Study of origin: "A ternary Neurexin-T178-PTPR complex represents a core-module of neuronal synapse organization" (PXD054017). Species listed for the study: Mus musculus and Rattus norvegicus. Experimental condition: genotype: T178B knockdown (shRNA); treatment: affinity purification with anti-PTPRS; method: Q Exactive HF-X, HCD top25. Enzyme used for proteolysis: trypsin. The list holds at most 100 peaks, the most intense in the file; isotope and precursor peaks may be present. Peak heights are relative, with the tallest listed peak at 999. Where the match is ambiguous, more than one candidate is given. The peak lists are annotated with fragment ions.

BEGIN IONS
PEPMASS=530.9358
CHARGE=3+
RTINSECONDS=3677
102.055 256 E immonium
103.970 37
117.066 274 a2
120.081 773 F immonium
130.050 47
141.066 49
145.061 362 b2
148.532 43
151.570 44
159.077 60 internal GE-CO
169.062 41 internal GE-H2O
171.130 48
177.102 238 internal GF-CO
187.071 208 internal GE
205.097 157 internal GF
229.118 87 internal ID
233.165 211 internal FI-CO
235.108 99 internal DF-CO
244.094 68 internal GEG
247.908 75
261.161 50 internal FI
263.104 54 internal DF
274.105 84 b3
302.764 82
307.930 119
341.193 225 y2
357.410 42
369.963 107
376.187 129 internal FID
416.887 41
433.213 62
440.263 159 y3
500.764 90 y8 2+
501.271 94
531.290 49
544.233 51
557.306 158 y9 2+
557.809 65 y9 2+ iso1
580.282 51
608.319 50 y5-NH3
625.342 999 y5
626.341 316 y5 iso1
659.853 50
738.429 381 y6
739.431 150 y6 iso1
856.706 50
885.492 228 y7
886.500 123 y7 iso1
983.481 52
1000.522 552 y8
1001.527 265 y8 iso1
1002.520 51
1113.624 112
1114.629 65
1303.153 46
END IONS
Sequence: SGEGFIDFIGQVH(+57.02)K
Probability correct: 0.60
Other possibilities: SGEGFIDFIGQVHK(+57.02) (prob. 0.15)
Measured neutral mass: 1589.786 Da